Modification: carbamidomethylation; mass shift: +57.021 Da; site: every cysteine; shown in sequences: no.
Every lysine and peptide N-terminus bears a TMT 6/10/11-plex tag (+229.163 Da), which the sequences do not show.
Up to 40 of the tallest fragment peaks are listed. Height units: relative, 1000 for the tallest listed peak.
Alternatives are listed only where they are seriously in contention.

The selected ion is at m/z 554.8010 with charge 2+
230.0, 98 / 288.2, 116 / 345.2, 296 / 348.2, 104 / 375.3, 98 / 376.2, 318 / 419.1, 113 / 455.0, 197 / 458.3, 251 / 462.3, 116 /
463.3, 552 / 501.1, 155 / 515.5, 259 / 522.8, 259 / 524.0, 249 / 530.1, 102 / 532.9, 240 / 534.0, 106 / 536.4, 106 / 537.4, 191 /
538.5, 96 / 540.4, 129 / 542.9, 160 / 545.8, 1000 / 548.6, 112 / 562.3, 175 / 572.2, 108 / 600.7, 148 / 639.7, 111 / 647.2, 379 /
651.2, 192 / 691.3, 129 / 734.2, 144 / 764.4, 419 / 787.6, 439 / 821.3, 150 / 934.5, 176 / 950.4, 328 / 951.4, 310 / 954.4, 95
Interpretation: DLGGTNFR, 99%
Mods: only the fixed ones
Molecular formula: C45[13C]4H78N13[15N]O15
Mass error: -0.1 ppm
Share of listed intensity explained: 39%
Cleavages seen: 6 of 7
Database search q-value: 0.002
Precursor neutral mass: 1107.587 Da
Labelled peaks: 545.8 = precursor-H2O^2+, 787.6 = b6, 764.4 = y7, 345.2 = b1, 515.5 = b3, 458.3 = b2, 651.2 = y6, 537.4 = y4, 934.5 = b7, 419.1 = y3-NH3, 572.2 = b4

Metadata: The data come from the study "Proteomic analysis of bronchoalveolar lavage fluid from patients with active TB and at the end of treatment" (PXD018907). Sample source (organism): Homo sapiens. Sample conditions: material: bronchoalveolar lavage fluid supernatant; mixed groups: active TB pretreatment and end of treatment in one TMT set; extract: albumin and IgG depleted, C18 StageTip fractionated peptides; fraction: fraction 2. The proteins underwent trypsin digestion. MS instrument: Orbitrap Fusion Lumos | fragmentation: CID. The fragment scans are low resolution (about ±0.5 m/z).